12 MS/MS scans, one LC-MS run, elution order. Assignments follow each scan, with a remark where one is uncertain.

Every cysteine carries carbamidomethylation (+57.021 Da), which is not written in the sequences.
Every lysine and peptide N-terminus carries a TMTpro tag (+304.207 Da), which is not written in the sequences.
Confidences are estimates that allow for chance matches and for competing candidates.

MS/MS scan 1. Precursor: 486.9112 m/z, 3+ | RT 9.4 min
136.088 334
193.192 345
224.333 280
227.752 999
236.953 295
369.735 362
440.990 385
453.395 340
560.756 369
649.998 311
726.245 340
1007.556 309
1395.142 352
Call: no confident match
Neutral mass: 1457.712 Da

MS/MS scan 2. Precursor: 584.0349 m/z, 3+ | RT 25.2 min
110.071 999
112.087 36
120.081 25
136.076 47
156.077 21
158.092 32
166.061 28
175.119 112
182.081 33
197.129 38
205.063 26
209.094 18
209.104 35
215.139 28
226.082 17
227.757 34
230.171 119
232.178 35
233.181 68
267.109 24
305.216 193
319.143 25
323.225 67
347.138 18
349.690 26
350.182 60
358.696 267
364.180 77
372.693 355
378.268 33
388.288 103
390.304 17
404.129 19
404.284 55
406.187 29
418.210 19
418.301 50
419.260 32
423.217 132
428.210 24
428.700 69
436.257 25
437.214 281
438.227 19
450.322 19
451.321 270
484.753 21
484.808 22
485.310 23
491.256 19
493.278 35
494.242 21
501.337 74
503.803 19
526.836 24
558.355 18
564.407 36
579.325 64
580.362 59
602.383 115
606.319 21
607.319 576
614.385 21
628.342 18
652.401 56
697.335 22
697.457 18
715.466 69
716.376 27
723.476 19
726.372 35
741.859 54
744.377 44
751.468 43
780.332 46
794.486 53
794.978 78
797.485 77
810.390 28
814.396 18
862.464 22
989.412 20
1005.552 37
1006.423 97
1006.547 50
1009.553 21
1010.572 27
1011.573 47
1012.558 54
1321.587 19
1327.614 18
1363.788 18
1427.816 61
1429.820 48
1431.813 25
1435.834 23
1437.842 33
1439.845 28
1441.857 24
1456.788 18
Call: no peptide assigned
Neutral mass: 1749.083 Da

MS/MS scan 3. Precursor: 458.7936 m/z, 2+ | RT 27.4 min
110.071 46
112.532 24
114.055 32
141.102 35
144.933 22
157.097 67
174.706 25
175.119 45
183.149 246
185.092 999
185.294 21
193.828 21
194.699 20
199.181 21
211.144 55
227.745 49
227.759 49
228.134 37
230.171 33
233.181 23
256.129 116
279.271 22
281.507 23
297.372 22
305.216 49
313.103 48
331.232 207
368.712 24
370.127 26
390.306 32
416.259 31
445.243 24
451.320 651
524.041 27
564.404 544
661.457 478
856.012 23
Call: no peptide assigned
Neutral mass: 915.573 Da

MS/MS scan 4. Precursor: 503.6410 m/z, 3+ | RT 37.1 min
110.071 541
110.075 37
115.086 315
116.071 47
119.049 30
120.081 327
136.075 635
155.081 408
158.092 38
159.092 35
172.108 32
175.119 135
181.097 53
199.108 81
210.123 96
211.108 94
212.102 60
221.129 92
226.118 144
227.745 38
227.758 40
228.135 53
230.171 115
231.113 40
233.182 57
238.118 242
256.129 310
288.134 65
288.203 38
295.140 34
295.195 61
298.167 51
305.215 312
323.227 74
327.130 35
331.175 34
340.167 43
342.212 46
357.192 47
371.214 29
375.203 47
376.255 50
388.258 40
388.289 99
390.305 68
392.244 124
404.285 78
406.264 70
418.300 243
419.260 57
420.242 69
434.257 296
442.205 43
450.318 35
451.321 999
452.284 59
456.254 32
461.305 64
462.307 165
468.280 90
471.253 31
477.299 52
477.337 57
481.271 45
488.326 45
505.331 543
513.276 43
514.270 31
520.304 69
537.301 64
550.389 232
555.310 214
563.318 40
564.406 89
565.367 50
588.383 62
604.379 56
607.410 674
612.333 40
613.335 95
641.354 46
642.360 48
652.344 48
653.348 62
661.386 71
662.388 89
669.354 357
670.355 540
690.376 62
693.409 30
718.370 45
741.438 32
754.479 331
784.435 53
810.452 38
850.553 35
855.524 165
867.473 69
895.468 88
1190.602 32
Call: unidentified
Neutral mass: 1507.901 Da

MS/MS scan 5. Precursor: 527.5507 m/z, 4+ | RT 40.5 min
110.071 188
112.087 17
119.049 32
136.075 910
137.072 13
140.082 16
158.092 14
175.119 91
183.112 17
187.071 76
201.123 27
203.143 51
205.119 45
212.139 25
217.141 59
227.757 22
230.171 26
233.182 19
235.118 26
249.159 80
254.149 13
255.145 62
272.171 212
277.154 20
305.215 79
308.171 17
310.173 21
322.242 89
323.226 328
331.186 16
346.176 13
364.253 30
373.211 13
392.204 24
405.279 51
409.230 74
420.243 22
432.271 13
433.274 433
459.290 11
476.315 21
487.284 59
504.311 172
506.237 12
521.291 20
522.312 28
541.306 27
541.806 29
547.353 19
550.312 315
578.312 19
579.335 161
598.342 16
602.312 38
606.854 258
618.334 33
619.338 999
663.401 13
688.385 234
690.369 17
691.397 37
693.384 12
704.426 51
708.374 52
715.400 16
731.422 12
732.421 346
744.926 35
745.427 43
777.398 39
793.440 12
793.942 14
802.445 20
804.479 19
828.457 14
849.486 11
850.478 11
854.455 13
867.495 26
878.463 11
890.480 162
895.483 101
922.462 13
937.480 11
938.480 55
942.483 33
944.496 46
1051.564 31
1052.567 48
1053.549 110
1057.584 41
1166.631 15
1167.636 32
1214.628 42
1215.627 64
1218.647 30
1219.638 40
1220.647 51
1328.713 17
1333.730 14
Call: no confident match
Neutral mass: 2106.174 Da

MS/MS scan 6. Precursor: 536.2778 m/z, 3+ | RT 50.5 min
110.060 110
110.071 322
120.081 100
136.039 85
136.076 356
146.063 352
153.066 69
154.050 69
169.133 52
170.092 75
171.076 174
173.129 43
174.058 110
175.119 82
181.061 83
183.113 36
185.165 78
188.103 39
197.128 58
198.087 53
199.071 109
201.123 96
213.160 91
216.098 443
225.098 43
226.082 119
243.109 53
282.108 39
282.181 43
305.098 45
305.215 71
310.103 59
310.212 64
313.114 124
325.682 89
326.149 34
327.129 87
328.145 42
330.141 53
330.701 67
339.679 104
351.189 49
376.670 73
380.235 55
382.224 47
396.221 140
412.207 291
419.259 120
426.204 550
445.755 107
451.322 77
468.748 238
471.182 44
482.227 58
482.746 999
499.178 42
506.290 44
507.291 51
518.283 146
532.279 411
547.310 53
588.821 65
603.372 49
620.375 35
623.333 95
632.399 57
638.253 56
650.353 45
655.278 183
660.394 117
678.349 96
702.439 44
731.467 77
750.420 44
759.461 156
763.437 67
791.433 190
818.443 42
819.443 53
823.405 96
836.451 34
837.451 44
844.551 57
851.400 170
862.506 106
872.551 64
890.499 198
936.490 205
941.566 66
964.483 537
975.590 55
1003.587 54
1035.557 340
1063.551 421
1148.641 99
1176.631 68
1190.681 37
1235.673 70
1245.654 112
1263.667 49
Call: none found
Neutral mass: 1605.812 Da

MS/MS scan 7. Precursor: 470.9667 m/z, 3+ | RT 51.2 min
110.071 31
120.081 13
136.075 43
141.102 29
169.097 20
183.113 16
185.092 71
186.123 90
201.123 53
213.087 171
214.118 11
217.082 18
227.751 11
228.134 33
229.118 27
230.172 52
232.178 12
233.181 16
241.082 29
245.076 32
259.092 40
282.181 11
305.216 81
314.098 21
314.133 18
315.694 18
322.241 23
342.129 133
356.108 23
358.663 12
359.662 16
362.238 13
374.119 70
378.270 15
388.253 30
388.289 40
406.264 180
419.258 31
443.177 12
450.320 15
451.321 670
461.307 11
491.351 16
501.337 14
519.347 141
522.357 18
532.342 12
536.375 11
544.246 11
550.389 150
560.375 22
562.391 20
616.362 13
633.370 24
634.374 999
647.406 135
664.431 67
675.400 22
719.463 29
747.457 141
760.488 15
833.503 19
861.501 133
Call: TLDINVK
Confidence in the match: 0.95
Calculated mass: 1409.8739 Da
Precursor error: +3.1 ppm
Bonds covered: 6 of 6
Neutral mass: 1409.878 Da
Explained peaks:
186.123,internal NV-CO
201.123,internal LD-CO
214.118,internal NV
228.134,internal IN
229.118,internal LD
305.216,tag ion
378.270,a1
406.264,b1
451.321,y1
491.351,a2
501.337,b2-H2O
519.347,b2
550.389,y2
616.362,b3-H2O
634.374,b3
647.406,y3-NH3
664.431,y3
719.463,a4
747.457,b4
760.488,y4-NH3
833.503,a5
861.501,b5

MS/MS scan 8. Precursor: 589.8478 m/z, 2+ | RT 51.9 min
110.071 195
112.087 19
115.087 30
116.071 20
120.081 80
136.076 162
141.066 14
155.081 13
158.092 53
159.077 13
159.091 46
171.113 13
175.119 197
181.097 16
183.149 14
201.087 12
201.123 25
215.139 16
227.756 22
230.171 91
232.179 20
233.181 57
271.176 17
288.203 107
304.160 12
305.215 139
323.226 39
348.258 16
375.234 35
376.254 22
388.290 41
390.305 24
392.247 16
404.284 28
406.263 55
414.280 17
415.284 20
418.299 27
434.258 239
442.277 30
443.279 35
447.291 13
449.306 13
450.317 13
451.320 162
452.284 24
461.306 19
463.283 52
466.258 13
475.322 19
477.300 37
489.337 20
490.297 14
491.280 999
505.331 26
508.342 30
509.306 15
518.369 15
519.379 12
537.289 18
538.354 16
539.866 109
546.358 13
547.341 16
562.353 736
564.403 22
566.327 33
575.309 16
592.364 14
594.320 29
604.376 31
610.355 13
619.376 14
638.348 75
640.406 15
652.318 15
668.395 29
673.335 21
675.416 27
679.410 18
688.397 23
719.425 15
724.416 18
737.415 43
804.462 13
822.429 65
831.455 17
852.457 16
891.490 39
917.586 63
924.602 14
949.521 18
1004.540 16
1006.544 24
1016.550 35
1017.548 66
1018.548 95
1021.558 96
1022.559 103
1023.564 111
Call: WLAESIR
Confidence in the match: 0.65
Next best: WLAESLR, probability 0.15
Neutral mass: 1177.681 Da
Explained peaks (first sequence):
112.087,imm. R-NH3
158.092,y1-NH3
159.091,imm. W
175.119,y1
271.176,y2-NH3
288.203,y2
305.215,tag ion
375.234,y3
575.309,y5
604.376,b2
675.416,b3
688.397,y6
804.462,b4
891.490,b5

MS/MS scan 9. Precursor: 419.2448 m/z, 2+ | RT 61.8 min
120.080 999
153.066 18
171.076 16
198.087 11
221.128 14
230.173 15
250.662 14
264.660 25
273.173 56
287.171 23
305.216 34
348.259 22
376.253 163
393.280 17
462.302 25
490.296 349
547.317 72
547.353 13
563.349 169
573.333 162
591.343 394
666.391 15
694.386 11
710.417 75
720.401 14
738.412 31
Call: not identified
Neutral mass: 836.475 Da

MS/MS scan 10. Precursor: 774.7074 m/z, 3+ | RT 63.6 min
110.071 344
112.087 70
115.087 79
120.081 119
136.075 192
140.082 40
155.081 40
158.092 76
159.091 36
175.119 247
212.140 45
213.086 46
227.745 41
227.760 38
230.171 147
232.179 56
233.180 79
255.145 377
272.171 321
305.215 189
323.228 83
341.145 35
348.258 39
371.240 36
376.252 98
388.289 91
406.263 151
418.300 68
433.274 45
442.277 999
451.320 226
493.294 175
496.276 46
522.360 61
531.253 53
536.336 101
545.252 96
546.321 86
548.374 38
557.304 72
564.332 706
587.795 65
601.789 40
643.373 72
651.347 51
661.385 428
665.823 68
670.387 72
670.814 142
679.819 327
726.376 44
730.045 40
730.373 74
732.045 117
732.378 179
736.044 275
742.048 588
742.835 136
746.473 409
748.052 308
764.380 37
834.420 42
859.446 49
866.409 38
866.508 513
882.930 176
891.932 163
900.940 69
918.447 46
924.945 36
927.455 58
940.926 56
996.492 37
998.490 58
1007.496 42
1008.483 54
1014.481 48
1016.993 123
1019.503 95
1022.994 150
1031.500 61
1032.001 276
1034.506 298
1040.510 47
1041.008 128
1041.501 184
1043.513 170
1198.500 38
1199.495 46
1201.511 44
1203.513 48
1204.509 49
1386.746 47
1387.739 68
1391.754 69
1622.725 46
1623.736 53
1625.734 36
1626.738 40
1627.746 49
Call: no peptide assigned
Neutral mass: 2321.100 Da

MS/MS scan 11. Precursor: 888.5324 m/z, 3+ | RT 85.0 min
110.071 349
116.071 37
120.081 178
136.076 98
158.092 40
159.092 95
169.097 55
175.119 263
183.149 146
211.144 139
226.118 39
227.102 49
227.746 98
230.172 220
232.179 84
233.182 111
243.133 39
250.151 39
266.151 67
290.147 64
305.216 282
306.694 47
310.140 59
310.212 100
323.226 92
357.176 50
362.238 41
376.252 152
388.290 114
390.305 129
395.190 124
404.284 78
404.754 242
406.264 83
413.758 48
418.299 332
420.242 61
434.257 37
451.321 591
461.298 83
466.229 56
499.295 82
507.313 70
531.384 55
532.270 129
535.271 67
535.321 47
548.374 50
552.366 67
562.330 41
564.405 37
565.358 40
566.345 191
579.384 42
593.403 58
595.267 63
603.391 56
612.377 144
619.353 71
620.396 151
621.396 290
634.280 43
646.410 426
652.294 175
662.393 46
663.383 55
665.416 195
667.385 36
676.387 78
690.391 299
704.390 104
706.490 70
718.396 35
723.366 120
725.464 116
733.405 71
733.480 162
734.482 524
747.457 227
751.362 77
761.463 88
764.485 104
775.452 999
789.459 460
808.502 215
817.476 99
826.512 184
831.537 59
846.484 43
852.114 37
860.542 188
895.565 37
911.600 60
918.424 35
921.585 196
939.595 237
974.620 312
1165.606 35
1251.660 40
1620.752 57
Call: GHLLTIPPAEAEGVPLVVDK
Confidence in the match: 0.90
Calculated mass: 2662.5555 Da
Precursor error: +7.5 ppm
Bonds covered: 12 of 19
Neutral mass: 2662.575 Da
Explained peaks:
110.071,imm. H
250.151,b2++
266.151,internal PPA
305.216,tag ion
306.694,b3++
310.212,internal VPL
357.176,internal AEGV
362.238,b1
395.190,internal PPAE
404.754,b5-H2O++
413.758,b5++
451.321,y1
461.298,b6-H2O++
466.229,internal PPAEA
499.295,b2
566.345,y2
612.377,b3
665.416,y3
667.385,b10++
725.464,b4
747.457,y4-NH3
764.485,y4
808.502,b5-H2O
826.512,b5
860.542,y5-NH3
911.600,a6
921.585,b6-H2O
939.595,b6
974.620,y6

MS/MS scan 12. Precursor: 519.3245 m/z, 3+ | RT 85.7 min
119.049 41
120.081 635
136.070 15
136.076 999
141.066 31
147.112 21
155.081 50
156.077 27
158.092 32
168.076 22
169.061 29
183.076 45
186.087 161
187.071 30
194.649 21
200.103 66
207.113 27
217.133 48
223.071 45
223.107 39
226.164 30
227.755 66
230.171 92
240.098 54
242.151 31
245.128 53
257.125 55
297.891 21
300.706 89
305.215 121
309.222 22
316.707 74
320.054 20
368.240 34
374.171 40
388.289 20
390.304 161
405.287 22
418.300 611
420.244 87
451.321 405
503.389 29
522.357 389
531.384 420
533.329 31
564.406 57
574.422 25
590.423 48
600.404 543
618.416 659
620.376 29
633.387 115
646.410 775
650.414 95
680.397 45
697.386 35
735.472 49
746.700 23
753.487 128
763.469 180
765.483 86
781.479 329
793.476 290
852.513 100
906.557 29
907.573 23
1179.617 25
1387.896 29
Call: LIDFLQAK
Confidence in the match: 0.80
Neutral mass: 1554.952 Da
Explained peaks:
120.081,imm. F
200.103,internal QA
226.164,y1++
242.151,internal LQ
305.215,tag ion
390.304,a1
418.300,b1
451.321,y1
503.389,a2
522.357,y2
531.384,b2
618.416,a3
633.387,y3-NH3
646.410,b3
650.414,y3
765.483,a4
793.476,b4
906.557,b5

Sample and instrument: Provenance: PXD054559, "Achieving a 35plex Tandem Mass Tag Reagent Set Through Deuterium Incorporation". The biological source of the sample is Homo sapiens. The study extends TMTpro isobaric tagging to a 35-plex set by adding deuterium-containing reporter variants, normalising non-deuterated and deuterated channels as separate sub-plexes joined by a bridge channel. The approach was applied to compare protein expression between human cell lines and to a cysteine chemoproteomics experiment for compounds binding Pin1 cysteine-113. The sample: material: cells. The proteins were cleaved with trypsin. Fragmentation type: HCD.